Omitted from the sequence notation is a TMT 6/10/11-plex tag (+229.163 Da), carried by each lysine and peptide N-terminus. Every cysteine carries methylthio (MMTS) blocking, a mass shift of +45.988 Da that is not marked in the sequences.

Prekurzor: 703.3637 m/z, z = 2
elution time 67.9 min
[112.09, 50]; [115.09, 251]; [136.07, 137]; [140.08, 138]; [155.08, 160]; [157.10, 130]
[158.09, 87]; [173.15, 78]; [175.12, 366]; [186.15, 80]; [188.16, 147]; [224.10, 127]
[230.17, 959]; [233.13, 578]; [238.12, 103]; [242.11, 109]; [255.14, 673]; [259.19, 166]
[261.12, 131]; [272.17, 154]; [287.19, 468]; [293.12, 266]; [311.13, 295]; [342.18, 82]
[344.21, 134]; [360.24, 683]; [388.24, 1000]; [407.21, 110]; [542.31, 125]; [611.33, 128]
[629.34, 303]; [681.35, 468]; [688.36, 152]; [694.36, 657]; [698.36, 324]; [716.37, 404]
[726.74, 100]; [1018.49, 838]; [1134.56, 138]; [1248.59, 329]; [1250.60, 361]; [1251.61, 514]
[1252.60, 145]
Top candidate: GTPGSSPYASPR (secure, 99%)
Calculated monoisotopic mass: 1404.7200 Da | Error: -5.1 ppm | Cleavages seen: 7 of 11 | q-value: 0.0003 | Measured neutral mass: 1404.713 Da | Stretches of unproven order: P3-G4, P7-S10
Explained peaks: imm. R-NH3 at 112.09, imm. Y at 136.07, int(PG) at 155.08, y1-NH3 at 158.09, y1 at 175.12, int(PGS-H2O) at 224.10, intact tag at 230.17, int(PY-CO) at 233.13, int(PGS) at 242.11, y2-NH3 at 255.14, a1 at 259.19, int(PY) at 261.12, y2 at 272.17, b1 at 287.19, y3-NH3 at 342.18, a2 at 360.24, b2 at 388.24, b4 at 542.31, b5-H2O at 611.33, b5 at 629.34, precursor-H2O++ at 694.36, b6-H2O at 698.36, b6 at 716.37, y10 at 1018.49, b10 at 1134.56

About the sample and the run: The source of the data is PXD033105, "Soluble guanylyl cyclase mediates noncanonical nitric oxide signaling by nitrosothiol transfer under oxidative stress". Species in the dataset: Mus musculus and Rattus norvegicus. Proteolysis was carried out with trypsin. Analysis was carried out on Q Exactive HF.